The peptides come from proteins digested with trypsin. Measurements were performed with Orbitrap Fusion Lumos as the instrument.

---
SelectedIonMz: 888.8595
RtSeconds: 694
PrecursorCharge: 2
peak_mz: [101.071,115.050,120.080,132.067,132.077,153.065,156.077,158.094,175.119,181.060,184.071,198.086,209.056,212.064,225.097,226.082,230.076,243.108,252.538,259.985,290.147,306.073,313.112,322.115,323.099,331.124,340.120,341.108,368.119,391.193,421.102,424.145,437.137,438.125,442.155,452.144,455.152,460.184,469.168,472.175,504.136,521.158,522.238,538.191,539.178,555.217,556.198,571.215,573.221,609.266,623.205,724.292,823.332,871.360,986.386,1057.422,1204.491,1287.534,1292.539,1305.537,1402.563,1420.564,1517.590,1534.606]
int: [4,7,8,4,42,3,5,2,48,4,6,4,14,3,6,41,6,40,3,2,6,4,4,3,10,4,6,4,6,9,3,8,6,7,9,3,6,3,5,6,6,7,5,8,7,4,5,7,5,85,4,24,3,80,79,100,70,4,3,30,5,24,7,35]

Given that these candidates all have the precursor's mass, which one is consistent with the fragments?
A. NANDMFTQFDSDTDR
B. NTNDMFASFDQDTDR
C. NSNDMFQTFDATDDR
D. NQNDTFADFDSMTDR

D, that is, NQNDTFADFDSMTDR.

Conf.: high, 99%
What each peak is: 175.119 y1 | 290.147 y2 | 391.193 y3 | 522.238 y4 | 609.266 y5 | 724.292 y6 | 871.360 y7 | 986.386 y8 | 1057.422 y9 | 1204.491 y10 | 1305.537 y11 | 1420.564 y12 | 1534.606 y13 | 243.108 b2 | 472.175 b4 | 573.221 b5 | 158.094 y1-NH3 | 1287.534 y11-H2O | 1402.563 y12-H2O | 1517.590 y13-NH3 | 225.097 b2-H2O | 226.082 b2-NH3 | 340.120 b3-NH3 | 455.152 b4-NH3 | 555.217 b5-H2O | 556.198 b5-NH3 | 230.076 int(ND) | 313.112 int(NDT-H2O) | 331.124 int(NDT) | 101.071 immonium Q | 120.080 immonium F